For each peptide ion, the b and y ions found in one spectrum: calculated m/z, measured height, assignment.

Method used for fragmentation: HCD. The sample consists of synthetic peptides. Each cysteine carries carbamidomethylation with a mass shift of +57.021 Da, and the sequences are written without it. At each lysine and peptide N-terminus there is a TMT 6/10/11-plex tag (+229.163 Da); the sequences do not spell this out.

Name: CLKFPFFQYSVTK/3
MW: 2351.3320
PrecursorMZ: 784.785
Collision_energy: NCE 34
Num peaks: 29
376.276 25 y1
390.201 13 b1
430.775 20 b3^2+
477.323 52 y2
503.285 5 b2
504.309 61 b4^2+
552.836 5 b5^2+
576.392 25 y3
626.370 61 b6^2+
663.424 61 y4
673.371 5 y9^2+
699.904 51 b7^2+
746.906 2 y10^2+
763.933 100 b8^2+
826.487 48 y5
845.465 31 b9^2+
860.543 7 b3
888.981 21 b10^2+
925.534 5 y11^2+
938.515 10 b11^2+
954.546 16 y6
982.076 5 y12^2+
989.039 2 b12^2+
1007.611 8 b4
1101.614 10 y7
1248.683 2 y8
1251.732 2 b6
1345.735 7 y9
1398.801 2 b7

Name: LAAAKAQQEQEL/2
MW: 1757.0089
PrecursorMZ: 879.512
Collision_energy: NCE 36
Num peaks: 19
132.102 8 y1
343.254 73 b1
414.291 53 b2
485.328 51 b3
492.834 27 b6^2+
556.366 36 b4
556.863 74 b7^2+
620.893 76 b8^2+
685.414 100 b9^2+
749.443 84 b10^2+
813.964 76 b11^2+
913.624 22 b5
984.661 12 b6
1112.719 9 b7
1202.658 13 y8
1240.778 9 b8
1273.695 10 y9
1344.732 14 y10
1415.769 24 y11

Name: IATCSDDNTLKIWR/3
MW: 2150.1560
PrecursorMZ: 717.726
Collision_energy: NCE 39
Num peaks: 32
175.119 73 y1
343.254 76 b1
361.198 25 y2
414.291 48 b2
416.274 6 y4^2+
472.816 10 y5^2+
474.282 18 y3
515.339 28 b3
523.340 11 y6^2+
580.361 100 y7^2+
637.875 51 y8^2+
675.370 15 b4
695.388 4 y9^2+
738.904 6 y10^2+
762.402 7 b5
818.919 7 y11^2+
839.448 20 b11^2+
869.443 13 y12^2+
877.429 24 b6
895.990 11 b12^2+
904.962 30 y13^2+
944.624 6 y5
989.029 12 b13^2+
992.456 24 b7
1045.672 3 y6
1106.499 5 b8
1159.715 5 y7
1207.546 3 b9
1274.742 3 y8
1320.630 2 b10
1389.769 2 y9
1476.801 2 y10

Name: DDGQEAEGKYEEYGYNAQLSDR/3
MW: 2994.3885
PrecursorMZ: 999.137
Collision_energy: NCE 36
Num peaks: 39
175.119 100 y1
290.146 5 y2
345.197 33 b1
377.178 12 y3
460.224 80 b2
490.262 9 y4
517.246 11 b3
618.321 10 y5
645.304 20 b4
689.358 16 y6
694.857 40 b9^2+
774.347 39 b5
776.388 12 b10^2+
803.401 19 y7
840.909 42 b11^2+
845.384 26 b6
905.431 55 b12^2+
974.426 38 b7
982.981 5 y14^2+
986.962 24 b13^2+
1011.492 43 y15^2+
1015.473 29 b14^2+
1023.485 39 y9
1031.448 13 b8
1076.013 11 y16^2+
1097.005 12 b15^2+
1111.532 30 y17^2+
1154.026 32 b16^2+
1176.053 16 y18^2+
1186.549 41 y10
1189.545 22 b17^2+
1240.082 7 y19^2+
1253.574 14 b18^2+
1268.593 47 y20^2+
1315.591 28 y11
1326.107 18 y21^2+
1411.146 31 b21^2+
1444.634 18 y12
1607.697 18 y13

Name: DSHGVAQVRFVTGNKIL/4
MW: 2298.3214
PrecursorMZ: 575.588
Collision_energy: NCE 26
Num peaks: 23
132.102 9 y1
245.186 14 y2
285.148 32 b3^2+
313.658 41 b4^2+
345.197 14 b1
363.193 41 b5^2+
398.711 18 b6^2+
462.740 5 b7^2+
475.932 9 b11^3+
509.614 9 b12^3+
566.636 9 b14^3+
569.288 9 b3
602.444 5 y3
638.901 5 y9^2+
652.384 18 y16^3+
685.721 100 b15^3+
688.435 9 y10^2+
713.394 5 b11^2+
723.416 27 b16^3+
752.464 14 y11^2+
787.983 45 y12^2+
837.517 9 y13^2+
866.028 23 y14^2+

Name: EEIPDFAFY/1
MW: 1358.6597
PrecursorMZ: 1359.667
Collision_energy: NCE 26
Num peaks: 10
359.213 5 b1
488.255 34 b2
601.339 100 b3
698.392 4 b4
759.335 17 y6
813.419 57 b5
872.419 3 y7
960.488 31 b6
1031.525 48 b7
1178.593 38 b8

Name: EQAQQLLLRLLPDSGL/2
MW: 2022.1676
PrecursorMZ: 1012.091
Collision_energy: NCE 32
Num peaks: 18
359.213 18 b1
487.271 12 b2
488.235 35 y5
558.308 6 b3
655.393 12 b9^2+
686.367 6 b4
711.935 12 b10^2+
768.477 47 b11^2+
814.426 6 b5
870.504 6 y8
874.517 100 b13^2+
918.033 12 b14^2+
927.510 6 b6
946.544 6 b15^2+
983.588 6 y9
1040.594 6 b7
1535.947 6 b11
1536.911 6 y14

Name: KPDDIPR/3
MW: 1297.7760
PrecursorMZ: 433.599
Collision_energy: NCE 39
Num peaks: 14
175.119 34 y1
272.172 22 y2
294.218 18 b1^2+
342.744 2 b2^2+
356.685 2 y6^2+
385.256 60 y3
400.258 50 b3^2+
457.771 100 b4^2+
500.283 44 y4
514.313 8 b5^2+
587.428 4 b1
615.310 11 y5
712.362 17 y6
914.535 1 b4

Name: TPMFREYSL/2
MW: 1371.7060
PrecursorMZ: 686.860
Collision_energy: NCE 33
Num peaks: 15
132.102 6 y1
219.134 20 y2
331.218 100 b1
382.197 3 y3
431.744 23 b5^2+
496.265 17 b6^2+
521.755 5 y8^2+
559.311 20 b3
577.797 14 b7^2+
621.313 28 b8^2+
667.341 4 y5
706.380 15 b4
814.409 4 y6
945.450 2 y7
1042.503 86 y8

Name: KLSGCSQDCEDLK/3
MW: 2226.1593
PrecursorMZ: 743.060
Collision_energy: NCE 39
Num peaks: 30
294.218 20 b1^2+
350.760 17 b2^2+
376.276 83 y1
394.276 19 b3^2+
422.786 10 b4^2+
489.360 100 y2
502.802 34 b5^2+
546.318 25 b6^2+
587.428 24 b1
604.387 44 y3
610.347 27 b7^2+
667.861 88 b8^2+
700.512 8 b2
733.429 23 y4
747.876 11 b9^2+
787.544 6 b3
812.397 10 b10^2+
844.566 5 b4
869.911 31 b11^2+
893.460 32 y5
926.453 3 b12^2+
1004.596 5 b5
1008.487 19 y6
1091.628 4 b6
1136.546 3 y7
1219.687 2 b7
1223.578 3 y8
1334.714 5 b8
1440.630 2 y10
1527.662 2 y11

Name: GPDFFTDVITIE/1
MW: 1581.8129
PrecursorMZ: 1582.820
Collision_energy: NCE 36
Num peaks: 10
287.192 15 b1
499.271 95 b3
646.340 23 b4
793.408 15 b5
894.456 7 b6
937.488 5 y8
1009.483 100 b7
1108.551 18 b8
1221.635 6 b9
1322.683 2 b10

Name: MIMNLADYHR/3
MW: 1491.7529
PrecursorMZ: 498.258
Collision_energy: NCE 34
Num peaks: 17
156.593 2 y2^2+
175.119 27 y1
238.124 6 y3^2+
295.638 4 y4^2+
312.178 11 y2
331.156 11 y5^2+
361.211 21 b1
387.698 4 y6^2+
474.295 77 b2
475.241 45 y3
590.268 63 y4
605.335 53 b3
661.305 66 y5
719.378 100 b4
774.389 13 y6
832.462 8 b5
888.432 9 y7